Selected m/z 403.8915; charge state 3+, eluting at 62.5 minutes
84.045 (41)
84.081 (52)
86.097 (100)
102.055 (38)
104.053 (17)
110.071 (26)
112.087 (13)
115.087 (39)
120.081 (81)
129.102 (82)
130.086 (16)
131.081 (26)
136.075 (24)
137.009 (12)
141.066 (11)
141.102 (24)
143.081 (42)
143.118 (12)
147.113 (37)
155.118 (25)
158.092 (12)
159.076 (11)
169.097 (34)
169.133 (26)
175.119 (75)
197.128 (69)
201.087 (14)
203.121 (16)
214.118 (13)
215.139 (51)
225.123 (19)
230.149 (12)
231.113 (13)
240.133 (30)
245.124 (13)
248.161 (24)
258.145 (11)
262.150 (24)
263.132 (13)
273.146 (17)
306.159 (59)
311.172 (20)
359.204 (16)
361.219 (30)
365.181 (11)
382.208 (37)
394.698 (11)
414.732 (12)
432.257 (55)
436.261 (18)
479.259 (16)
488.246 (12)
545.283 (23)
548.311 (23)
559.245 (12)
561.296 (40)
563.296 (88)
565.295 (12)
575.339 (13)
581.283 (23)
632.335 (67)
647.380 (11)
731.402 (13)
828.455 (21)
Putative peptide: AAAPAPVAEAVSR (0.99)
PTMs: none
Molecular formula: C52H88N16O17
Calculated monoisotopic mass: 1208.6513 Da
Precursor neutral mass: 1208.653 Da
Assignments:
  175.12 y1 +R
  262.15 y2 +S
  361.22 y3 +V
  432.26 y4 +A
  561.30 y5 +E
  632.34 y6 +A
  731.40 y7 +V
  828.46 y8 +P
  414.73 y8^2
  143.08 b2 +AA
  214.12 b3 +A
  311.17 b4 +P
  382.21 b5 +A
  479.26 b6 +P
  158.09 y1-NH3
  245.12 y2-NH3
  115.09 a2
  240.13 int AAP
  258.15 int AVS
  565.30 int PAPVAE
  84.05 immonium E-H2O
  102.06 immonium E
  112.09 immonium R-NH3

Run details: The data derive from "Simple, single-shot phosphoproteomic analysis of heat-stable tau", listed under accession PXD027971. Species listed for the study: Macaca mulatta and Rattus norvegicus. Experimental condition: material: dorsolateral prefrontal cortex; time: 25.3 years of age; age group: aged; extract: heat-stable fraction, total lysate (unenriched). Protein cleavage by trypsin. Instrument for these spectra: Q Exactive.